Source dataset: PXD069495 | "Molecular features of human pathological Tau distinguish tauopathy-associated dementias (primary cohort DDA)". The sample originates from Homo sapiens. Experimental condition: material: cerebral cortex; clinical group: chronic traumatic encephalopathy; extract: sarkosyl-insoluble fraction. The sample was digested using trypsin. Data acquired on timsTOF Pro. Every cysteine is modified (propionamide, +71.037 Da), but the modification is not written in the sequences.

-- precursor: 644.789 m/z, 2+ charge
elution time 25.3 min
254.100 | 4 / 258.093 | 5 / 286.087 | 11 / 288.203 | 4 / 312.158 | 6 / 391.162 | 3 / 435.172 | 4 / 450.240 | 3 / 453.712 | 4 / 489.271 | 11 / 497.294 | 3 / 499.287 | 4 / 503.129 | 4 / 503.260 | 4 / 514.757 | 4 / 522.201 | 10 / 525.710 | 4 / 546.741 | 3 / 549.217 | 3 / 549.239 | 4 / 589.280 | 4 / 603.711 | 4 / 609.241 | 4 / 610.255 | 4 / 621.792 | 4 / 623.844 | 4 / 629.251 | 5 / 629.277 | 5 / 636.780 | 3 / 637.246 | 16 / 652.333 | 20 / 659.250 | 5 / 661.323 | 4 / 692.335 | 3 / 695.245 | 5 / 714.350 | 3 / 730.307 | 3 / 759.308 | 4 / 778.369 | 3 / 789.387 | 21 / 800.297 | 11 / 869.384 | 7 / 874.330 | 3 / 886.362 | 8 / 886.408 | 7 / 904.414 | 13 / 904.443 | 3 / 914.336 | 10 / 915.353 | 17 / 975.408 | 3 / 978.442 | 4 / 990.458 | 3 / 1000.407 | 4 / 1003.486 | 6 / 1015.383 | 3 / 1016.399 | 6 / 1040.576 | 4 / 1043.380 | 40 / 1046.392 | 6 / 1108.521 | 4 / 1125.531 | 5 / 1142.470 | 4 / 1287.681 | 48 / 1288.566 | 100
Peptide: [Gln->pyro-Glu]-QCVDHYNEVK, 99%
Modifications: cyclisation to pyroglutamate on the N-terminus; Molecular formula: C55H81N15O19S; Theoretical neutral mass: 1287.5554 Da; Backbone bonds with an ion: 9 of 9; Protein match: NADH dehydrogenase [ubiquinone] 1 alpha subcomplex subunit 10, mitochondrial (NDUFA10, O95299); Residues: 182-191; Organism: Homo sapiens; Order taken from the database: none
Fragment matches:
258.093 a_2
286.087 b_2
489.271 y_4
522.201 b_8^2
589.280 y_9^2
637.246 b_5
652.333 y_5
789.387 y_6
800.297 b_6
886.408 y_7-H2O
904.414 y_7
914.336 b_7
1003.486 y_8
1043.380 b_8
1142.470 b_9
1288.566 precursor